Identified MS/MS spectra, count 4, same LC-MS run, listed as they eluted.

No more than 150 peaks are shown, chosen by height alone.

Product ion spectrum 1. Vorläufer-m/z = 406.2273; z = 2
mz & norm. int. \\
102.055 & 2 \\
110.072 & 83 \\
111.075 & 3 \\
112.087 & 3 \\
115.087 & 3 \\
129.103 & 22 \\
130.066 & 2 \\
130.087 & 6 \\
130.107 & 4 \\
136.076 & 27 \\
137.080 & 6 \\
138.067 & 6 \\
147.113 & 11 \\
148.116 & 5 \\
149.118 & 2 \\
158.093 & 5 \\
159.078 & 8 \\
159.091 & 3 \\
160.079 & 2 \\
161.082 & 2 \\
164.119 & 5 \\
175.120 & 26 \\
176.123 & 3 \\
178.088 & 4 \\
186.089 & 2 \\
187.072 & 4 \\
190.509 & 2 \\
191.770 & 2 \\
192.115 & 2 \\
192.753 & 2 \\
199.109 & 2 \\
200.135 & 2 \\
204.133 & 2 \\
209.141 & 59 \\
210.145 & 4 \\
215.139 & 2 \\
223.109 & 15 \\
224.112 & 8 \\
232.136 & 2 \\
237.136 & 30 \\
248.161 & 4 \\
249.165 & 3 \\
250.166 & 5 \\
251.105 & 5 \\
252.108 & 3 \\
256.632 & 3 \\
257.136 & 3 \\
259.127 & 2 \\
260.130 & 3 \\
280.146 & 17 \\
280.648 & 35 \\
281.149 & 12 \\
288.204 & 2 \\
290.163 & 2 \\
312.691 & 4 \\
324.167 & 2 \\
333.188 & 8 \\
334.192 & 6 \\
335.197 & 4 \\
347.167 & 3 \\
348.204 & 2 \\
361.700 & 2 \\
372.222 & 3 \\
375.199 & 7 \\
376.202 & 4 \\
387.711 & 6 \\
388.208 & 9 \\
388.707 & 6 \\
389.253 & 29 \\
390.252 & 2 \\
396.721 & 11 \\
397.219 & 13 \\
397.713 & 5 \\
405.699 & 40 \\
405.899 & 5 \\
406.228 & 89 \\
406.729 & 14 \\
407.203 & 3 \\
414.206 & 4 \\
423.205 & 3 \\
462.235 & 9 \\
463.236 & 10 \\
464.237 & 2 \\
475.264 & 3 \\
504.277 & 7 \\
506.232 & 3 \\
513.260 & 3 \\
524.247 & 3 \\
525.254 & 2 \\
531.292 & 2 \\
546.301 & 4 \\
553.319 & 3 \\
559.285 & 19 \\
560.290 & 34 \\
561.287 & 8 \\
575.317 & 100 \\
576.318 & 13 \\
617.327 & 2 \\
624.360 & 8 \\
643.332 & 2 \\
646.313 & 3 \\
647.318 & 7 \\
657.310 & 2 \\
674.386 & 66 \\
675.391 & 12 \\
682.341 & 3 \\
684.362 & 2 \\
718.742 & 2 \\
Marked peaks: y1 +R (175.120), y2 +L (288.204), y3 +T (389.253), y4 +D (504.277), y5 +A (575.317), y6 +V (674.386), b2 +HV (237.136), b4 +AD (423.205), b5 +T (524.247), y1-NH3 (158.093), y3-NH3 (372.222), b3-H2O (290.163), a2 (209.141), precursor-H2O++ (397.219), precursor-NH3++ (397.713), precursor++ (406.228), int(AD-CO) (159.078), int(AD) (187.072), int(TL) (215.139), imm. H (110.072), imm. R-NH3 (112.087), imm. H M+1 (111.075), int(AD-CO) M+1 (160.079), y1 M+1 (176.123), a2 M+1 (210.145), precursor++ M+1 (406.729), b5 M+1 (525.254), y5 M+1 (576.318), y6 M+1 (675.391)
Proposed sequence: HVADTLR (99%)

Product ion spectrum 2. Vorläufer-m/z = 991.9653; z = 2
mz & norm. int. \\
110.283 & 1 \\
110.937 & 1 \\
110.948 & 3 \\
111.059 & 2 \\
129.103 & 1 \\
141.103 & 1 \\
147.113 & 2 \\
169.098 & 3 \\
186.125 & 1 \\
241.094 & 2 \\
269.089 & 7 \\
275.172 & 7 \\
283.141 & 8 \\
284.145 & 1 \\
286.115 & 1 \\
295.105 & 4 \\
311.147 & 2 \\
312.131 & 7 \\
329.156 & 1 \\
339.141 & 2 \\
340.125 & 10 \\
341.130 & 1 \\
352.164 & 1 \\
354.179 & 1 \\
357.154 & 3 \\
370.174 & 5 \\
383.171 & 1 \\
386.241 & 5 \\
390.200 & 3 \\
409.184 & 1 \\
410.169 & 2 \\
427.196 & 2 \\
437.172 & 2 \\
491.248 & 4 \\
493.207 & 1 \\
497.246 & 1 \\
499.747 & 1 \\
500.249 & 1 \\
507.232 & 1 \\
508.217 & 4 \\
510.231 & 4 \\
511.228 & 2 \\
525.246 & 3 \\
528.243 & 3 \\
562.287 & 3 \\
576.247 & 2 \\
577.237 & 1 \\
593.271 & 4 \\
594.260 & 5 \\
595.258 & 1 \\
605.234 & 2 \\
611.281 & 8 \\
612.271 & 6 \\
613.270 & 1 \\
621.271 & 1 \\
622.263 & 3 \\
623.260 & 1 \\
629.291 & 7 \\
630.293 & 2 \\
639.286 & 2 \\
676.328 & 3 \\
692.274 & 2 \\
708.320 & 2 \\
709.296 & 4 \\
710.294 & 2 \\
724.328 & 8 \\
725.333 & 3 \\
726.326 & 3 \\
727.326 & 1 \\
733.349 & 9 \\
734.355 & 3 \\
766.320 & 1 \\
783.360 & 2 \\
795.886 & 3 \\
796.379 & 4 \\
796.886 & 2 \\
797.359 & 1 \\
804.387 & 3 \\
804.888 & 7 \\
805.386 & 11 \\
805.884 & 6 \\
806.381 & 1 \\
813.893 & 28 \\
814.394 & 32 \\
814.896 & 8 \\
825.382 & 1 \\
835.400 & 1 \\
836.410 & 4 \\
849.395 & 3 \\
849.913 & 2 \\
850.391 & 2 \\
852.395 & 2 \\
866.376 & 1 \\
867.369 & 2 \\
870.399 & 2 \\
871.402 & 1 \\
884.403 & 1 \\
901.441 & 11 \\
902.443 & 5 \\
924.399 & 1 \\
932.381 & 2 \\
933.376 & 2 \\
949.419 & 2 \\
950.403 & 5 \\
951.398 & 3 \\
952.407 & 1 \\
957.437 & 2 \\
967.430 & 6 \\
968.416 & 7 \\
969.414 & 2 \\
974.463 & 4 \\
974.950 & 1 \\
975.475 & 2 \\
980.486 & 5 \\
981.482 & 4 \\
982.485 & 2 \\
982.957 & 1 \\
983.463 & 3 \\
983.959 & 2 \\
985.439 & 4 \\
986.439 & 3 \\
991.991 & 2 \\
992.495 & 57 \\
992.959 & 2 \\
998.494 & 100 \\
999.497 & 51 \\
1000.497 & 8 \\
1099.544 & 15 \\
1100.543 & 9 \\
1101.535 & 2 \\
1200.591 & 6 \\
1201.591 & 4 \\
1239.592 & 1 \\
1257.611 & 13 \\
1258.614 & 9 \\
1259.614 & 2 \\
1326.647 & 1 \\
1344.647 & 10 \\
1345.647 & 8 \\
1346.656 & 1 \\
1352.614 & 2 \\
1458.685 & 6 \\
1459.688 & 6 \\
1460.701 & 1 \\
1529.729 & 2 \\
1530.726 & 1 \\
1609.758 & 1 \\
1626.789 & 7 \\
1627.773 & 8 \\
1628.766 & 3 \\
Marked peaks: y1 +K (147.113), y3 +GA (275.172), y4 +D (390.200), y5 +T (491.248), y6 +A (562.287), y7 +N (676.328), y8 +G (733.349), y9 +A (804.387), y10 +P (901.441), y11 +P (998.494), y11++ (499.747), y12 +T (1099.544), y13 +T (1200.591), y14 +G (1257.611), y15 +S (1344.647), y16 +N (1458.685), y17 +A (1529.729), y18 +P (1626.789), y18++ (813.893), b4 (286.115), b5 +A (357.154), b7 +PA (525.246), b8 +N (639.286), b9 +S (726.326), b12 +GTT (985.439), y1-H2O (129.103), y11-H2O (980.486), y14-H2O (1239.592), y15-H2O (1326.647), y18-NH3 (1609.758), y18-H2O++ (804.888), y18-NH3++ (805.386), b4-NH3 (269.089), b5-H2O (339.141), b5-NH3 (340.125), b7-H2O (507.232), b7-NH3 (508.217), b8-H2O (621.271), b8-NH3 (622.263), b9-NH3 (709.296), b10-NH3 (766.320), b11-H2O (866.376), b11-NH3 (867.369), b12-H2O (967.430), b12-NH3 (968.416), a5 (329.156), a7 (497.246), a12 (957.437), precursor-H2O++ (982.957), precursor-NH3++ (983.463), int(AP-CO) (141.103), int(AP) (169.098), int(PAN) (283.141), int(APAN) (354.179), int(PANS) (370.174), int(PANSG) (427.196), int(PANSGT) (528.243), int(PAN) M+1 (284.145), b5-NH3 M+1 (341.130), y11++ M+1 (500.249), b9-NH3 M+1 (710.294), b9 M+1 (727.326), y8 M+1 (734.355), y18-NH3++ M+1 (805.884), y18-NH3++ M+2 (806.381), y18++ M+1 (814.394), y18++ M+2 (814.896), y10 M+1 (902.443), b12-NH3 M+1 (969.414), y11-H2O M+1 (981.482), y11-H2O M+2 (982.485), precursor-NH3++ M+1 (983.959), b12 M+1 (986.439), y11 M+1 (999.497), y11 M+2 (1000.497), y12 M+1 (1100.543), y13 M+1 (1201.591), y14 M+1 (1258.614), y14 M+2 (1259.614), y15 M+1 (1345.647), y15 M+2 (1346.656), y16 M+1 (1459.688), y16 M+2 (1460.701), y17 M+1 (1530.726)
Proposed sequence: GNGGAPANSGTTPPAGNATDGAK (98%)

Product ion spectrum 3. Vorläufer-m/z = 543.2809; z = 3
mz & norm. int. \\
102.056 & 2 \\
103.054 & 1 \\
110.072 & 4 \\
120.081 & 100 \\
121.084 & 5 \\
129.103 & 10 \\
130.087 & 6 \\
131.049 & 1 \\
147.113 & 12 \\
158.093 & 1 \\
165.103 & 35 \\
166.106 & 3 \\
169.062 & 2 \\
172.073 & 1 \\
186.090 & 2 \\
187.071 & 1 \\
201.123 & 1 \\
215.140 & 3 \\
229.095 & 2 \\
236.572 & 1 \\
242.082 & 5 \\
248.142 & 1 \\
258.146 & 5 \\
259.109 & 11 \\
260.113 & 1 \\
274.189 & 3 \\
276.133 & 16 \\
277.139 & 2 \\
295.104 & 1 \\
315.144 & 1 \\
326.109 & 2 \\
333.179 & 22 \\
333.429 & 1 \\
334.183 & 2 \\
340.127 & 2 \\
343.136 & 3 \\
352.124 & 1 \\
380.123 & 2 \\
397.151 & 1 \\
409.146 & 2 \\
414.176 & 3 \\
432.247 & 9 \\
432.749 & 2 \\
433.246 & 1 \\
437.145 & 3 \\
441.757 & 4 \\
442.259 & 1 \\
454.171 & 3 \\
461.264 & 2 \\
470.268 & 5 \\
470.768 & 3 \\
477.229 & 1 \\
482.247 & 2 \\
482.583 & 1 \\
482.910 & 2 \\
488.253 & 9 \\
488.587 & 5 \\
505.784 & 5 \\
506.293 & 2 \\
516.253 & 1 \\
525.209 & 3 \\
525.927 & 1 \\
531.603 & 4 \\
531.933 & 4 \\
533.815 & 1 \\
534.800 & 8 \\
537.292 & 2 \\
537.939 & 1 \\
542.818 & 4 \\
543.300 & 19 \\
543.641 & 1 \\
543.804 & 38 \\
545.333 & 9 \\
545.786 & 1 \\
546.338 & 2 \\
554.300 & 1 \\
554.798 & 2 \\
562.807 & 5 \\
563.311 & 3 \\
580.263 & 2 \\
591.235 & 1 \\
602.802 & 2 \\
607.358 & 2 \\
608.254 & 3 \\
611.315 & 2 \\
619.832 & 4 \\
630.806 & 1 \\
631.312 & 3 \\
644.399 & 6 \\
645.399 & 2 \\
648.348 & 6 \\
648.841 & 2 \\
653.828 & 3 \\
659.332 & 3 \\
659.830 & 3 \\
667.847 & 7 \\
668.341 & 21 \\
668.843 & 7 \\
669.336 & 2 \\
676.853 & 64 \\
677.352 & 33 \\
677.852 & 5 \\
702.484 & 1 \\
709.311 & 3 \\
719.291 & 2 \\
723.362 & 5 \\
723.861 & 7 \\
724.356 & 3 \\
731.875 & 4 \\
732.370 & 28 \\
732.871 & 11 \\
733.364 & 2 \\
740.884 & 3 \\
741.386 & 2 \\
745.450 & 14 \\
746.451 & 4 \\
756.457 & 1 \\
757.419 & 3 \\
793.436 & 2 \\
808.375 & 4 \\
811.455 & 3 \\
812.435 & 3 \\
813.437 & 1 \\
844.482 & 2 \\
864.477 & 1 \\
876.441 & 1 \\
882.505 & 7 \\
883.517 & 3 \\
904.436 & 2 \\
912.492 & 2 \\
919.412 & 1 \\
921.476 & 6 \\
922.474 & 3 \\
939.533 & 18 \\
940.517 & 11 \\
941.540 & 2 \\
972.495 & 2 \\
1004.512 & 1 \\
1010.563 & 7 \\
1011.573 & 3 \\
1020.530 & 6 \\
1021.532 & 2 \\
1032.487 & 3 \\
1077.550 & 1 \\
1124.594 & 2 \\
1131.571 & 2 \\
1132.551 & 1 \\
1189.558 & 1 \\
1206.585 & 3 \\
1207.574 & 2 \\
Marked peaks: y1 +K (147.113), y3 +GE (333.179), y4 +V (432.247), y5 +L (545.333), y6 +V (644.399), y7 +T (745.450), y8 +H (882.505), y8++ (441.757), y9 +G (939.533), y9++ (470.268), y10 +A (1010.563), y10++ (505.784), y11 +N (1124.594), y11++ (562.807), y12++ +N (619.832), y13++ +G (648.348), y14++ +G (676.853), y15++ +Q (740.884), b2 +FQ (276.133), y1-H2O (129.103), y1-NH3 (130.087), y2-H2O (258.146), y9-H2O++ (461.264), y11-NH3++ (554.300), y12-NH3++ (611.315), y14-NH3++ (668.341), y15-H2O++ (731.875), y15-NH3++ (732.370), b2-NH3 (259.109), b3-H2O (315.144), b14-H2O++ (667.847), a2 (248.142), int(GE-H2O) (169.062), int(GN) (172.073), int(GE) (187.071), int(TV) (201.123), int(NN) (229.095), int(GGNN) (343.136), imm. E (102.056), imm. H (110.072), imm. F (120.081), imm. F M+1 (121.084), b2-NH3 M+1 (260.113), b2 M+1 (277.139), y3 M+1 (334.183), y8++ M+1 (442.259), y9++ M+1 (470.768), y5 M+1 (546.338), y11-NH3++ M+1 (554.798), y11++ M+1 (563.311), y6 M+1 (645.399), y14-NH3++ M+1 (668.843), y14++ M+1 (677.352), y14++ M+2 (677.852), y15-NH3++ M+1 (732.871), y15++ M+1 (741.386), y7 M+1 (746.451), y10 M+1 (1011.573)
Proposed sequence: FQGGNNAGHTVLVGEK (99%)

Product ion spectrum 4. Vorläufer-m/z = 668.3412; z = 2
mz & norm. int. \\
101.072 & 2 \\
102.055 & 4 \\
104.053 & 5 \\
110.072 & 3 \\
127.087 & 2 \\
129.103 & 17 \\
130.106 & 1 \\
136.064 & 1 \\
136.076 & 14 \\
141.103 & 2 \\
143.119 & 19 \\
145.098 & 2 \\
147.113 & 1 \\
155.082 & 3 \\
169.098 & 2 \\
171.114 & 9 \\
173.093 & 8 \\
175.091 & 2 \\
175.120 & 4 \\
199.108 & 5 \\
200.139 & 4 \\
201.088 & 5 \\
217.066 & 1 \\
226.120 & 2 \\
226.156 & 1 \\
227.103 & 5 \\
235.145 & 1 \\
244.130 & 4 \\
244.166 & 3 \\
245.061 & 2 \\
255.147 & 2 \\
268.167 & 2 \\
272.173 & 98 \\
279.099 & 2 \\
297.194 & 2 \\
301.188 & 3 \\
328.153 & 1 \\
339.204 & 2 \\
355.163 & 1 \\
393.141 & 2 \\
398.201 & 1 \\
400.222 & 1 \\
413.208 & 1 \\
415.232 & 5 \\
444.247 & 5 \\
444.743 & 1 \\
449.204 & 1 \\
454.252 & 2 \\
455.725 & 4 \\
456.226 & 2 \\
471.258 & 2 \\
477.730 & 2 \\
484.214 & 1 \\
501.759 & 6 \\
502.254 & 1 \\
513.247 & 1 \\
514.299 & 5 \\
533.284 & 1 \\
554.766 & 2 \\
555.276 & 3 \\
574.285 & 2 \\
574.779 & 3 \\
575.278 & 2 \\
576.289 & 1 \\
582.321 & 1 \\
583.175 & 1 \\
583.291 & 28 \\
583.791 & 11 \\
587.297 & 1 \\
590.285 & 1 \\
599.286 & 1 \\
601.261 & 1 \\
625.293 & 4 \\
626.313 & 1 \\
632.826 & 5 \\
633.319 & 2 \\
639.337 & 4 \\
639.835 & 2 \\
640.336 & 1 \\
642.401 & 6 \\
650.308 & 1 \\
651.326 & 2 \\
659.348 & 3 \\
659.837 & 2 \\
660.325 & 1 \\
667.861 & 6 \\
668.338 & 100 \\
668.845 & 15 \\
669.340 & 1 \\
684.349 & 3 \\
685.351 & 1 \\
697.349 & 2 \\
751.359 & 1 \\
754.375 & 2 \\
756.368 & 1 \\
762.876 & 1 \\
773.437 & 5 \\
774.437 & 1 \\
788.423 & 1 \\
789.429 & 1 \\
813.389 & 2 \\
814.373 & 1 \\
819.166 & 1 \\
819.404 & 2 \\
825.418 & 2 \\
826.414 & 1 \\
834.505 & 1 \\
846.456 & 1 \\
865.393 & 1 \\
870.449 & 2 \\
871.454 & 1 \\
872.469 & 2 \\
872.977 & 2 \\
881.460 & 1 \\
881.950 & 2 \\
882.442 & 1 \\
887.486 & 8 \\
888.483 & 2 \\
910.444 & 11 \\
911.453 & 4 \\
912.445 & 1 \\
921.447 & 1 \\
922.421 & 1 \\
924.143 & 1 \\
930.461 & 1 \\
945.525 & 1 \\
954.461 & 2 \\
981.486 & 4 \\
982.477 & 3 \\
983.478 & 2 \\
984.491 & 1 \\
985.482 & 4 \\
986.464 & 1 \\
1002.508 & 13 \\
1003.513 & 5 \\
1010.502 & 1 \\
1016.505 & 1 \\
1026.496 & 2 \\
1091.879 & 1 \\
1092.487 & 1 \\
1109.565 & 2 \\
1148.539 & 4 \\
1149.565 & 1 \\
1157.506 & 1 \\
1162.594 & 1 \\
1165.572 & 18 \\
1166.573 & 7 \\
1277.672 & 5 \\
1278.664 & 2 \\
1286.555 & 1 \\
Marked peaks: y1 +K (147.113), y2 +P (244.166), y3 +G (301.188), y4 +N (415.232), y5 +V (514.299), y6 +K (642.401), y7 +M (773.437), y8 +N (887.486), y8++ (444.247), y9 +D (1002.508), y9++ (501.759), y10 +Y (1165.572), y10++ (583.291), y11++ +V (632.826), b2 +AV (171.114), b4 +YD (449.204), b8 (921.447), y1-H2O (129.103), y2-H2O (226.156), y4-NH3 (398.201), y8-NH3 (870.449), y9-NH3 (985.482), y10-NH3 (1148.539), y10-H2O++ (574.285), y10-NH3++ (574.779), a2 (143.119), precursor-NH3++ (659.837), precursor++ (668.338), int(YDN) (393.141), imm. M (104.053), imm. Y (136.076), y1-H2O M+1 (130.106), y10-NH3++ M+1 (575.278), y10++ M+1 (583.791), precursor++ M+1 (668.845), y7 M+1 (774.437), y8-NH3 M+1 (871.454), y8 M+1 (888.483), y9 M+1 (1003.513), y10 M+1 (1166.573)
Proposed sequence: AVYDNMKVNGPK (99%)

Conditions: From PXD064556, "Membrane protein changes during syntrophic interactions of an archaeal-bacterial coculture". The study covers Nitratidesulfovibrio vulgaris str. Hildenborough and Methanococcus maripaludis S2. Proteins were proteolysed with trypsin. The mass spectrometer used was Orbitrap Exploris 480, with HCD as the fragmentation method.